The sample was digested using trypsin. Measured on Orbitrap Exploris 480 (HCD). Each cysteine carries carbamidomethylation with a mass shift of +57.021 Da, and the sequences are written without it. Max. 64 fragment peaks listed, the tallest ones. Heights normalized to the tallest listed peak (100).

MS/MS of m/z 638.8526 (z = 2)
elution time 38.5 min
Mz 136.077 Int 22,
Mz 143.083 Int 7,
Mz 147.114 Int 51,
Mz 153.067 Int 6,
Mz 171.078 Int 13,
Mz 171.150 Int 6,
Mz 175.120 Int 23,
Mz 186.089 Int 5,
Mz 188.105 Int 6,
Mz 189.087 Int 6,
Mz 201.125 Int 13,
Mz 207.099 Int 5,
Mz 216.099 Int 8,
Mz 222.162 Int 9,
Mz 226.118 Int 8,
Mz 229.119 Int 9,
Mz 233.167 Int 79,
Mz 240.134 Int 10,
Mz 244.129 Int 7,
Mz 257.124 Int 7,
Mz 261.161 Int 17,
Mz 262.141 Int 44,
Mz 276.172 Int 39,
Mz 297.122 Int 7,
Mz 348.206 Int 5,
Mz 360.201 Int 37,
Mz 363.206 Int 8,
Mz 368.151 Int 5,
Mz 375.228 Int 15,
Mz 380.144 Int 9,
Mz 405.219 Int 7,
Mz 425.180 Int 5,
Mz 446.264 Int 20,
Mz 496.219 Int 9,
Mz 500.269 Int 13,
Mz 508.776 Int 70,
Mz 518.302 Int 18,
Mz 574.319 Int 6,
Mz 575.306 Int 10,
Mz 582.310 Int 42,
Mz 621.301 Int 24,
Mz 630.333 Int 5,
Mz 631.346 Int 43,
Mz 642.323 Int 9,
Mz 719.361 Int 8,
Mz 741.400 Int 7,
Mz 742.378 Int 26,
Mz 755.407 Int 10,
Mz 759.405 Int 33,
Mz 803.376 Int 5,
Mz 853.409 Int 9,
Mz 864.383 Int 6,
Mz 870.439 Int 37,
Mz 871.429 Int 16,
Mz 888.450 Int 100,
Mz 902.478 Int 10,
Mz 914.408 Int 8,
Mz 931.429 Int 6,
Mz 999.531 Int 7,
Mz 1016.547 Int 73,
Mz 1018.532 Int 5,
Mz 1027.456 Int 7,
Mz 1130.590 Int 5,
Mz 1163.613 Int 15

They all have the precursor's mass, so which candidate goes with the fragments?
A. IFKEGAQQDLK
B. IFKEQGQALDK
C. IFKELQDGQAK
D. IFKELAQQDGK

Chosen: B (IFKEQGQALDK).

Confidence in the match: near certain
Ions assigned: 147.114 -> y1, 186.089 -> int. QG, 201.125 -> int. LD-CO, 229.119 -> int. LD, 233.167 -> a2, 244.129 -> y2-H2O, 257.124 -> int. GQA, 261.161 -> b2, 262.141 -> y2, 276.172 -> int. FK, 375.228 -> y3, 405.219 -> int. FKE, 446.264 -> y4, 508.776 -> y9^2, 518.302 -> b4, 574.319 -> y5, 582.310 -> y10^2, 631.346 -> y6, 741.400 -> y7-H2O, 742.378 -> y7-NH3, 759.405 -> y7, 870.439 -> y8-H2O, 871.429 -> y8-NH3, 888.450 -> y8, 902.478 -> b8, 1016.547 -> y9, 1130.590 -> b10, 1163.613 -> y10